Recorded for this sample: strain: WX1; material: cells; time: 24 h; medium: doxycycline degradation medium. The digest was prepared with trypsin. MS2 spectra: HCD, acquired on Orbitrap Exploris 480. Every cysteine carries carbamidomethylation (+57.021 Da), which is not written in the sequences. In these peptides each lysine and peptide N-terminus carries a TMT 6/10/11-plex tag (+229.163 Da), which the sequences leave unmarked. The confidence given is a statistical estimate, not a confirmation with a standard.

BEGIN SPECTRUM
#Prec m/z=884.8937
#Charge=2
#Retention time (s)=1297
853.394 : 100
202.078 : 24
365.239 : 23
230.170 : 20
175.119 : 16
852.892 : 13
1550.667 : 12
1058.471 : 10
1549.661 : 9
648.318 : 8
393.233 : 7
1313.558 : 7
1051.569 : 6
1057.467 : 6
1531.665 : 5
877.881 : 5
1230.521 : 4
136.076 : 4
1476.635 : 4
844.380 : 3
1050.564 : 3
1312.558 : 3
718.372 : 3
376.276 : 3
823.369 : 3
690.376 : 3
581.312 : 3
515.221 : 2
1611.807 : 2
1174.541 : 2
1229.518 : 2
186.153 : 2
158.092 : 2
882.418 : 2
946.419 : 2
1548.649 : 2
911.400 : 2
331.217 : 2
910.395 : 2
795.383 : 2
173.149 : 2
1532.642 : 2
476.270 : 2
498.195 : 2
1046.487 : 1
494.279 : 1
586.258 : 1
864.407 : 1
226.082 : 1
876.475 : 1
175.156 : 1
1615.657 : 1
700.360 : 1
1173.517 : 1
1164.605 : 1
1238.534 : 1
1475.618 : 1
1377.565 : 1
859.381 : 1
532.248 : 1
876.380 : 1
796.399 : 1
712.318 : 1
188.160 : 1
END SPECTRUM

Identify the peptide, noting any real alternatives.
YM[Oxidation]GDFSYQNQDR
Probability: 0.99
Not ruled out: none in contention

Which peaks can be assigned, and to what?
y(1) (175.119); y(4) (532.248); y(6) (823.369); y(7) (910.395); y(8) (1057.467); y(10) (1229.518); b(1) (393.233); b(4) (712.318); b(5) (859.381); b(6) (946.419); y(1)-NH3 (158.092); y(4)-NH3 (515.221); y(11)-CH4SO (1312.558); b(2)-CH4SO (476.270); b(4)-CH4SO (648.318); b(5)-CH4SO (795.383); b(6)-CH4SO (882.418); a(1) (365.239); p-CH4SO^2+ (852.892); p-NH3^2+ (876.380); immonium Y (136.076); tag ion (230.170); y(7) 13C (911.400)

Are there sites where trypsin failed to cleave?
No, none.

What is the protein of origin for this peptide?
TonB-dependent receptor (EU348_08880, A0A411DLW0, Chryseobacterium indologenes), residues 317 to 328.

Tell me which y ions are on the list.
y1, y4, y6, y7, y8 and y10.

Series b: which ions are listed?
b1, b4, b5 and b6.